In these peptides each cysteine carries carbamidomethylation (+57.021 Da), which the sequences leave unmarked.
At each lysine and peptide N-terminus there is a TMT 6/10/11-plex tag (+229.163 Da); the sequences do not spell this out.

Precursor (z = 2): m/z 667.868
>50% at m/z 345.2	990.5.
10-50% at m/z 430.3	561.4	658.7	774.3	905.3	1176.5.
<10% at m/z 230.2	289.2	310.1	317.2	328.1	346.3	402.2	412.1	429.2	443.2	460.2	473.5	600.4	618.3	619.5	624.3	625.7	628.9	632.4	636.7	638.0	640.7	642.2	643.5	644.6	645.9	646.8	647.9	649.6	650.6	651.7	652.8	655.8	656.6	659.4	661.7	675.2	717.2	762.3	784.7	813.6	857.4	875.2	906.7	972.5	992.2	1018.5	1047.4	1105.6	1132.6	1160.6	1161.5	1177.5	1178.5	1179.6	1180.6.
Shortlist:
1. SIMGGSIDGLR 0.99
Molecular formula: C53[13C]4H100N15[15N]O18S; Monoisotopic mass: 1333.7227 Da; Matched intensity: 68%; Protein: Protein transport protein Sec31A (Sec31a, Q3UPL0); Species: Mus musculus; Measured neutral mass: 1333.721 Da
Marked peaks: 345.2 -> y3; 774.3 -> y8; 905.3 -> y9; 1018.5 -> y10; 317.2 -> b1; 430.3 -> b2; 561.4 -> b3; 618.3 -> b4; 675.2 -> b5; 762.3 -> b6; 990.5 -> b8; 1047.4 -> b9; 1160.6 -> b10; 328.1 -> y3-NH3; 443.2 -> y4-NH3; 857.4 -> b7-H2O; 972.5 -> b8-H2O; 402.2 -> a2; 658.7 -> precursor-H2O++; 619.5 -> b4 isotope; 1161.5 -> b10 isotope

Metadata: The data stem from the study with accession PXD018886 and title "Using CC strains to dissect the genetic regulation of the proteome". Sample organism: Mus musculus. Sample details: material: liver; strain: Collaborative Cross inbred strains (mixed); mixed: 10 Collaborative Cross mice of both sexes plus pooled reference channel. The peptides result from digestion with trypsin. The fragmentation method was CID, and the measurements were made on Orbitrap Fusion Lumos. Fragment masses are of low resolution, good to about 0.5 m/z.